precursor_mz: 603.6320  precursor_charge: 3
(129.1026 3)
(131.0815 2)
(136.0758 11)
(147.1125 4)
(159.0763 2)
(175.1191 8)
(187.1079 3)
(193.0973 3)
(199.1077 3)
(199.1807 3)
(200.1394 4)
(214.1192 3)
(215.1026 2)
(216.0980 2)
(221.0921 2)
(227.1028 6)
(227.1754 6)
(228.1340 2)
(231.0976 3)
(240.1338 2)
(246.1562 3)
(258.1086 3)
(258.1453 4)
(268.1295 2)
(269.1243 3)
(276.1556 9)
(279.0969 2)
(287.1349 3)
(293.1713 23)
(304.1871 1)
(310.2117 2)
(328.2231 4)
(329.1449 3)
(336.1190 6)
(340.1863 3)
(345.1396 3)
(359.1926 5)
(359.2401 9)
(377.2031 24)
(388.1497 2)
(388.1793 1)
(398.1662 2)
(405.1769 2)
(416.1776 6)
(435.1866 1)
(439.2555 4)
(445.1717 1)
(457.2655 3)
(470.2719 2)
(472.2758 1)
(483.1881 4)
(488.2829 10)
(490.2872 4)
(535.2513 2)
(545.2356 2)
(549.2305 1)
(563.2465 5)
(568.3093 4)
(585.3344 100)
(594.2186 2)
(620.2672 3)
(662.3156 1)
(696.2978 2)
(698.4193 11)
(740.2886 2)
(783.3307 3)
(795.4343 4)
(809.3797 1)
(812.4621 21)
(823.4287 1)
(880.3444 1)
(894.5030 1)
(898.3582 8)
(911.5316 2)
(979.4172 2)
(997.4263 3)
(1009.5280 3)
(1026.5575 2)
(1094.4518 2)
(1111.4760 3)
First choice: ASQEFGYDVNLPEIAR
Estimated probability: 0.99
Mods: none; Backbone bonds with an ion: 14 of 15; Organism: Synechocystis sp.; Stretches of unproven order: A1-S2
Labelled peaks:
- a2, 131.0815
- imm(Y), 136.0758
- b2, 159.0763
- y1, 175.1191
- int(DV-CO), 187.1079
- int(GY-CO), 193.0973
- int(PE-CO), 199.1077
- int(NL-CO), 200.1394
- int(VN), 214.1192
- int(DV), 215.1026
- int(SQ), 216.0980
- int(GY), 221.0921
- int(PE), 227.1028
- int(NL), 228.1340
- y2, 246.1562
- int(QE), 258.1086
- b3-H2O, 269.1243
- int(YD), 279.0969
- b3, 287.1349
- y5++, 293.1713
- int(DVN), 329.1449
- int(GYD), 336.1190
- int(LPE), 340.1863
- int(SQE), 345.1396
- y3, 359.2401
- b4-H2O, 398.1662
- int(QEF), 405.1769
- b4, 416.1776
- int(GYDV), 435.1866
- y4-H2O, 470.2719
- int(FGYD), 483.1881
- y4, 488.2829
- a5, 535.2513
- b5-H2O, 545.2356
- b5, 563.2465
- y5-NH3, 568.3093
- y5, 585.3344
- b6, 620.2672
- y6, 698.4193
- b7, 783.3307
- y7-NH3, 795.4343
- y7, 812.4621
- b8-H2O, 880.3444
- y8-NH3, 894.5030
- b8, 898.3582
- y8, 911.5316
- b9-H2O, 979.4172
- b9, 997.4263
- y9-NH3, 1009.5280
- y9, 1026.5575
- b10-NH3, 1094.4518
- b10, 1111.4760

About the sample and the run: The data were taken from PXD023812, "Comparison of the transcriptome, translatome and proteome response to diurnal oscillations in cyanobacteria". The sample originates from Synechocystis sp. PCC 6803 substr. GT-I. The proteins underwent trypsin digestion. How were the spectra acquired? On Q Exactive HF, using HCD.